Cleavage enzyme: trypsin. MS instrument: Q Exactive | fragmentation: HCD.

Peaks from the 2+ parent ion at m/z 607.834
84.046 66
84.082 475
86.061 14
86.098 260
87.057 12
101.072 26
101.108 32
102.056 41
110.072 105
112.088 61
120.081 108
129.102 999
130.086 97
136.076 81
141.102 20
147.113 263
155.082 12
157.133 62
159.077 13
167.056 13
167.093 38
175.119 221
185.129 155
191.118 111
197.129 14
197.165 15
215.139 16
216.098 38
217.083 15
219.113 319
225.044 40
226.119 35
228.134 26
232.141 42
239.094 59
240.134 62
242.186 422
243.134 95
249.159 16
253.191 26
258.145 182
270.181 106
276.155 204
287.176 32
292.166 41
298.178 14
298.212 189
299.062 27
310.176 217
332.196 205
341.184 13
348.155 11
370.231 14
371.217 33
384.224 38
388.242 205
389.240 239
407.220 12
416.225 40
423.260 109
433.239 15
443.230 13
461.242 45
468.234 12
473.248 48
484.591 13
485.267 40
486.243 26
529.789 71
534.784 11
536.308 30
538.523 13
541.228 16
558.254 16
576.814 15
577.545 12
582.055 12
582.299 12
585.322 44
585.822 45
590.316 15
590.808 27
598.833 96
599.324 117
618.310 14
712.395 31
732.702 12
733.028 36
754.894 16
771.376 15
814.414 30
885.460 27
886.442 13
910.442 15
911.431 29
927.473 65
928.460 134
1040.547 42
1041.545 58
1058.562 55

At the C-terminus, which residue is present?
Residue: arginine (R).

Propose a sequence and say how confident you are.
  (cam)-VLNTNIDGRR (0.85)
  something unlisted (0.15)

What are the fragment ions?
{"86.098": "imm(L/I)", "87.057": "imm(N)", "112.088": "imm(R-NH3)", "129.102": "a1", "175.119": "y1", "216.098": "internal NT", "228.134": "internal LN", "242.186": "a2", "270.181": "b2", "370.231": "y3-H2O", "371.217": "y3-NH3", "384.224": "b3", "388.242": "y3", "407.220": "y7-H2O++", "416.225": "y7++", "473.248": "y8++", "485.267": "b4", "486.243": "y4-NH3", "529.789": "y9++", "598.833": "p-H2O++", "712.395": "b6", "814.414": "y7-NH3", "927.473": "y8-H2O", "928.460": "y8-NH3", "1040.547": "b9", "1041.545": "y9-NH3", "1058.562": "y9"}